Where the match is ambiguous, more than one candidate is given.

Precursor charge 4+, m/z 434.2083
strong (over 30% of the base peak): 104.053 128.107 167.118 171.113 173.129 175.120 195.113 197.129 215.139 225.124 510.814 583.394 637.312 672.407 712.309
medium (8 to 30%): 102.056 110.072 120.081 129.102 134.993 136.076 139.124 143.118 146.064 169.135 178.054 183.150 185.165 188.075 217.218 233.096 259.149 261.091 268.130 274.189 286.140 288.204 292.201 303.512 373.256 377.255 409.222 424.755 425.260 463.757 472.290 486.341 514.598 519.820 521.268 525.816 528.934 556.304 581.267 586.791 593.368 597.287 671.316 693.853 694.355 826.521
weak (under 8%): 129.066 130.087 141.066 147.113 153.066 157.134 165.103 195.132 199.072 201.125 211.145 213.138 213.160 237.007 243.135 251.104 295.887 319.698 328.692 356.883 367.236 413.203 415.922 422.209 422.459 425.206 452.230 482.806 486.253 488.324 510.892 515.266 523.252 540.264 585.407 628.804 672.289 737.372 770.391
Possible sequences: {"MESLTMDRDVMHLR": 0.99}
Precursor mass error: -1.0 ppm
Explained intensity: 22%
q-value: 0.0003
Precursor neutral mass: 1732.804 Da
Order not shown by the fragments: M1-E2, D9-V10
Fragment assignments: 637.31 [y10++] | 104.05 [immonium M] | 175.12 [y1] | 586.79 [y9++] | 233.10 [a2] | 102.06 [immonium E] | 110.07 [immonium H] | 425.26 [y3] | 693.85 [y11++] | 288.20 [y2] | 463.76 [y7++] | 556.30 [y4] | 521.27 [y8++] | 261.09 [b2] | 425.21 [y10+++] | 737.37 [y12++] | 628.80 [y10-NH3++] | 213.14 [y3++] | 770.39 [y6]

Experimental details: Sample organism: Cohnella sp. Sample conditions: strain: 56 VKM B-36720; genome: JAZDQE000000000; material: culture supernatant (secretome); extract: in-gel tryptic digest. Protein digestion was performed with trypsin. For these measurements the instrument was Q Exactive HF and fragmentation was done by HCD.